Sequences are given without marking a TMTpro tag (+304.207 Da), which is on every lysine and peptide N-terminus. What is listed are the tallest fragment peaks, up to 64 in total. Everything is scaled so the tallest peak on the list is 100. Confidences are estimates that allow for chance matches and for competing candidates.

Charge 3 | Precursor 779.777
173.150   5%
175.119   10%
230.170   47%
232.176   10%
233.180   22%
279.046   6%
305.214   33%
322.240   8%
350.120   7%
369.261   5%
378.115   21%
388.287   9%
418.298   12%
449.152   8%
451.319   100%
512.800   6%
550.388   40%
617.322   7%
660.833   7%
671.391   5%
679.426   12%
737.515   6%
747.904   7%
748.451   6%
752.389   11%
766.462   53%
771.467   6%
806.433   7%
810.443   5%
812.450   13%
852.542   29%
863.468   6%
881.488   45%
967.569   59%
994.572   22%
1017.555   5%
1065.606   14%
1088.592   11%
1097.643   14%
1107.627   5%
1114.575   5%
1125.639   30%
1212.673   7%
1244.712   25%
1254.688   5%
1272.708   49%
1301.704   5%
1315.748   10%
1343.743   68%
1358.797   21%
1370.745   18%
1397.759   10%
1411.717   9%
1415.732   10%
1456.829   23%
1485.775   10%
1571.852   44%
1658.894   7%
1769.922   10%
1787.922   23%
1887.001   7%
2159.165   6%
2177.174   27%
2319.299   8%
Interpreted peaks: 305.214 cleaved tag, 369.261 b1++, 451.319 y1+, 512.800 b4++, 550.388 y2+, 679.426 y3+, 737.515 b1+, 748.451 y4-H2O+, 766.462 y4+, 852.542 b2+, 881.488 y5+, 967.569 b3+, 994.572 y6+, 1065.606 y7+, 1097.643 a5+, 1107.627 b5-H2O+, 1125.639 b5+, 1212.673 y8+, 1244.712 a6+, 1254.688 b6-H2O+, 1272.708 b6+, 1315.748 a7+, 1343.743 b7+, 1370.745 y10+, 1456.829 b8+, 1485.775 y11+, 1571.852 b9+, 1658.894 b10+, 1769.922 b11-H2O+, 1787.922 b11+, 1887.001 b12+
Putative peptide: KDDGTFALDSEVK
Posterior probability: 0.99
Mods: only the fixed ones; Chemical formula: C85[13C]21H172N18[15N]6O33; Matched intensity: 69%; Neutral mass: 2336.309 Da

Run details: The sample under study is from Mus musculus. The sample: strain: C57BL/6J; genotype: wild type; mixed in run: ages 6, 15, 24 and 30 months. Peptides were generated by digestion with trypsin. The peptides were measured on Orbitrap Fusion Lumos.